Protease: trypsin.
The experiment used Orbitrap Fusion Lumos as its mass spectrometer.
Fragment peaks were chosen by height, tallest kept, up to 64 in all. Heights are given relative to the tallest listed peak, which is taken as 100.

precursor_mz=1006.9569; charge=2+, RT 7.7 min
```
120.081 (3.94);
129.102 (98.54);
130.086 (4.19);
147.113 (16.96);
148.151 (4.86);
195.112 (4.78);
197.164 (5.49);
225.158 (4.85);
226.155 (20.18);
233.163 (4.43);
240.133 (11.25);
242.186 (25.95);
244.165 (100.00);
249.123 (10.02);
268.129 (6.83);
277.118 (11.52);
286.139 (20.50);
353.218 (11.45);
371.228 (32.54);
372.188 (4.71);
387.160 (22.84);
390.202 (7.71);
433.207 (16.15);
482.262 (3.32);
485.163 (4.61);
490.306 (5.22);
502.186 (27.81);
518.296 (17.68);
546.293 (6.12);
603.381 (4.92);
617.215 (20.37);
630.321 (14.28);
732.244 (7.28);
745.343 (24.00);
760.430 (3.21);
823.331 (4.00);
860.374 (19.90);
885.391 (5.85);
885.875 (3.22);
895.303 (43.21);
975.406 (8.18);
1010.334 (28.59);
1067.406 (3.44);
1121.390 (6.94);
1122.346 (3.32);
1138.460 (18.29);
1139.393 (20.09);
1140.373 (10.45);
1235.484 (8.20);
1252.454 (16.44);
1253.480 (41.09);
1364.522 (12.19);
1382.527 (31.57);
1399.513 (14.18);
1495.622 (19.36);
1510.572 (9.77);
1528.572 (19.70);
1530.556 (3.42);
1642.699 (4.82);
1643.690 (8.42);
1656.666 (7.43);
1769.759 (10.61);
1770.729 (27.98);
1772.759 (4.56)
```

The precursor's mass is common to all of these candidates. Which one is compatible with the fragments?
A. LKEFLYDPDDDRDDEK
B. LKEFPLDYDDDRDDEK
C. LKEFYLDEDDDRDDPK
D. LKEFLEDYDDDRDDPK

(D)
In terms of matched b and y ions, the counts are 7 for A, 6 for B, 13 for C and 17 for D.

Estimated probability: 99%
Peak annotations: 120.081 (Imm-F), 129.102 (y1-H2O), 130.086 (y1-NH3), 147.113 (y1), 225.158 (b2-NH3), 226.155 (y2-H2O), 242.186 (b2), 244.165 (y2), 249.123 (internal-EF-CO), 277.118 (internal-EF), 353.218 (b3-H2O), 371.228 (b3), 387.160 (internal-DDR), 390.202 (internal-EFL), 490.306 (a4), 502.186 (internal-DDDR), 518.296 (b4), 630.321 (y5), 745.343 (y6), 760.430 (b6), 860.374 (y7), 885.391 (b14(2+)), 975.406 (y8), 1138.460 (y9), 1235.484 (y10-H2O), 1253.480 (y10), 1364.522 (y11-H2O), 1382.527 (y11), 1495.622 (y12), 1642.699 (y13), 1643.690 (y13+i), 1769.759 (b14)